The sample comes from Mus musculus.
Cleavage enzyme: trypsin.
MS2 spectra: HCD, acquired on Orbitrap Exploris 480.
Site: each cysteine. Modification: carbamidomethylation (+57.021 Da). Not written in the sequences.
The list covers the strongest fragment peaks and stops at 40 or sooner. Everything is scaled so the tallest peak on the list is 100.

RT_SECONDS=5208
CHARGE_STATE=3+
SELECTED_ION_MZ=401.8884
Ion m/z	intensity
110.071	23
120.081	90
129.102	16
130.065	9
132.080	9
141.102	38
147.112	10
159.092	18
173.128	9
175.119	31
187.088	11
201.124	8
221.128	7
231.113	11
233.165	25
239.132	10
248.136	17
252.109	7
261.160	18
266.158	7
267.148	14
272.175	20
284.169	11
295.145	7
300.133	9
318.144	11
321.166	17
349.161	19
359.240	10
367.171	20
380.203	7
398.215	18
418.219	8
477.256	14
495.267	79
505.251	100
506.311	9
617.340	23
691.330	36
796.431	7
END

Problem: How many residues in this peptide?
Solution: 11 residues in total.

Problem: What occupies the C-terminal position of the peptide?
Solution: K (lysine).

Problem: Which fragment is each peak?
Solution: 147.112 (y1) | 284.169 (y2) | 398.215 (y4) | 495.267 (y5) | 248.136 (y5 2+) | 796.431 (y8) | 261.160 (b2) | 129.102 (y1-H2O) | 267.148 (y2-NH3) | 380.203 (y4-H2O) | 233.165 (a2) | 252.109 (internal GGH) | 349.161 (internal PGGH) | 110.071 (imm H) | 120.081 (imm F)

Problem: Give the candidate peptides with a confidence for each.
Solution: LFFTSIPGGHK
Probability: 0.99

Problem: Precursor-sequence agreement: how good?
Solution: The m/z calculates to 401.8889, so the error is -1.2 ppm.

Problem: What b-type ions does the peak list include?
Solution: b2.

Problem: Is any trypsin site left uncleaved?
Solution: No missed cleavages.

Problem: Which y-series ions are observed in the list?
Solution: y1, y2, y4, y5 and y8.